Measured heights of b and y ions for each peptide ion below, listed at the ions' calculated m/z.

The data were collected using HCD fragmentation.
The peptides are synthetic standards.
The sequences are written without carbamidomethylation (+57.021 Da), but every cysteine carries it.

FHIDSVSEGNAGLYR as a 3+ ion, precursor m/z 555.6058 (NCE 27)
175.119 [70] (y1)
226.137 [7] (y3^2+)
254.648 [6] (y4^2+)
285.135 [177] (b2)
290.166 [35] (y5^2+)
300.642 [17] (b5^2+)
338.182 [213] (y2)
347.188 [30] (y6^2+)
350.177 [17] (b6^2+)
375.698 [9] (y7^2+)
393.693 [54] (b7^2+)
398.219 [89] (b3)
451.266 [135] (y3)
458.214 [30] (b8^2+)
483.736 [31] (y9^2+)
486.725 [30] (b9^2+)
508.288 [999] (y4)
513.246 [69] (b4)
543.746 [43] (b10^2+)
600.278 [223] (b5)
664.318 [8] (b13^2+)
693.368 [235] (y6)
699.346 [321] (b6)
750.389 [459] (y7)
786.378 [145] (b7)
879.432 [108] (y8)
915.421 [62] (b8)
966.464 [103] (y9)
972.442 [121] (b9)
1086.485 [50] (b10)
1214.544 [11] (b12)

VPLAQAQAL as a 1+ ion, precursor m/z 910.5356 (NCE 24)
197.128 [18] (b2)
310.213 [23] (b3)
331.198 [32] (y3)
381.250 [64] (b4)
402.235 [29] (y4)
509.308 [408] (b5)
530.293 [140] (y5)
580.345 [602] (b6)
601.330 [127] (y6)
708.404 [756] (b7)
714.414 [28] (y7)
779.441 [999] (b8)
811.467 [137] (y8)

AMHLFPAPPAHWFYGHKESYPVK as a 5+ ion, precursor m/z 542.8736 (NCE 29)
147.113 [295] (y1)
246.181 [36] (y2)
300.652 [27] (b5^2+)
340.144 [118] (b3)
343.234 [144] (y3)
349.178 [287] (b6^2+)
384.697 [46] (b7^2+)
403.208 [78] (y10^3+)
425.737 [34] (y7^2+)
453.228 [196] (b4)
494.267 [48] (y8^2+)
514.258 [30] (y12^3+)
559.944 [84] (y13^3+)
593.329 [90] (y5)
600.296 [523] (b5)
604.309 [69] (y10^2+)
615.974 [369] (y15^3+)
648.325 [999] (y16^3+)
672.004 [48] (y17^3+)
677.843 [73] (y11^2+)
697.349 [26] (b6)
704.355 [76] (y18^3+)
722.372 [120] (y6)
768.386 [138] (b7)
770.883 [54] (y12^2+)
839.412 [81] (y13^2+)
874.931 [56] (y14^2+)
923.457 [138] (y15^2+)
971.984 [54] (y16^2+)
1207.611 [28] (y10)